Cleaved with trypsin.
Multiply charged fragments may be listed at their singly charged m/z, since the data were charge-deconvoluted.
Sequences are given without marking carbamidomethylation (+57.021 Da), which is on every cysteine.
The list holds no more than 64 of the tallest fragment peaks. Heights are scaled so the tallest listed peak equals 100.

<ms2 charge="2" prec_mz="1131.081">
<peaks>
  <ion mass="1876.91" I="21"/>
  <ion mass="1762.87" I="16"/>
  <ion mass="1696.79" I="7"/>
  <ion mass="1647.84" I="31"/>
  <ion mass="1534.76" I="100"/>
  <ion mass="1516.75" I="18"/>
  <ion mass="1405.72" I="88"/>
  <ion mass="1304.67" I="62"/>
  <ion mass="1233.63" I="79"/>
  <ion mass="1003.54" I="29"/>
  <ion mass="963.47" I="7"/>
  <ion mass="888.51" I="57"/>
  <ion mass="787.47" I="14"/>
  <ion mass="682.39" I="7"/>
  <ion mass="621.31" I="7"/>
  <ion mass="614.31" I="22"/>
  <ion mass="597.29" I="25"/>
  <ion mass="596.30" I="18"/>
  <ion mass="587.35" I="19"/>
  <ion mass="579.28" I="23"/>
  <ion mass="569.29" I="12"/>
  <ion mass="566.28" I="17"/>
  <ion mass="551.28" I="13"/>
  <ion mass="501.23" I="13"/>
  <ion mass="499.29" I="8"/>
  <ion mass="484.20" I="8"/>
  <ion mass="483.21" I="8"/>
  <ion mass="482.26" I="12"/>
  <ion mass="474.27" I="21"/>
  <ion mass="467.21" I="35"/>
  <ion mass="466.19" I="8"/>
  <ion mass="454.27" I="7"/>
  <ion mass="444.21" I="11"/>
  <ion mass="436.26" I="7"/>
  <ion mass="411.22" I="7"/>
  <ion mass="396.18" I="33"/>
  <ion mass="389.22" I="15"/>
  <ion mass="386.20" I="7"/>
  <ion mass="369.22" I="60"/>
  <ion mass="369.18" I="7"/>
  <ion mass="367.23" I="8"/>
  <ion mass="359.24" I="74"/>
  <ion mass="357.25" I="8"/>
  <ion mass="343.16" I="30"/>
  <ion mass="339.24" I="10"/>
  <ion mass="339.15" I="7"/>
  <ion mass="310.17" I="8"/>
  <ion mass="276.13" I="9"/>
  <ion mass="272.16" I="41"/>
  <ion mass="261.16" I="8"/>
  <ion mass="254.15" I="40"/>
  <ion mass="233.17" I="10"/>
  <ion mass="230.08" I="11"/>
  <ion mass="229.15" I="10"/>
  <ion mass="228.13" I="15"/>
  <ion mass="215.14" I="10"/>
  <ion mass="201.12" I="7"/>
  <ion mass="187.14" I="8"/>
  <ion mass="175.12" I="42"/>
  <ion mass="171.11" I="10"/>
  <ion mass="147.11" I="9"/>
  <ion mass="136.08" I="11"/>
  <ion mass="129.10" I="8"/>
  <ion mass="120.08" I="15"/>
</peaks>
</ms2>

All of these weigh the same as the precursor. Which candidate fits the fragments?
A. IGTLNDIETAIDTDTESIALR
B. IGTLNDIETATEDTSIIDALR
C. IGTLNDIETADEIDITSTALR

Candidate B. Matched fragment ions of the b and y series: 13 for A, 18 for B and 13 for C.

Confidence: 0.99
Peak annotations: {"y14+": 1534.76, "y13+": 1405.72, "y11+": 1233.63, "y3+": 359.24, "y12+": 1304.67, "y8+": 888.51, "y1+": 175.12, "b3+": 272.16, "b3-H2O+": 254.15, "y15+": 1647.84, "int(LND)": 343.16, "y9+": 1003.54, "b6-NH3+": 597.29, "b6+": 614.31, "y17+": 1876.91, "y4+": 474.27, "y5+": 587.35, "b6-H2O+": 596.30, "y14-H2O+": 1516.75, "y16+": 1762.87, "int(LN)": 228.13, "y7+": 787.47, "b5-NH3+": 482.26, "int(TLND)": 444.21, "int(ND)": 230.08, "int(TL)": 215.14, "b2+": 171.11, "b4-H2O+": 367.23, "b5+": 499.29, "int(TL-CO)": 187.14, "int(GTLN)": 386.20, "int(SI)": 201.12}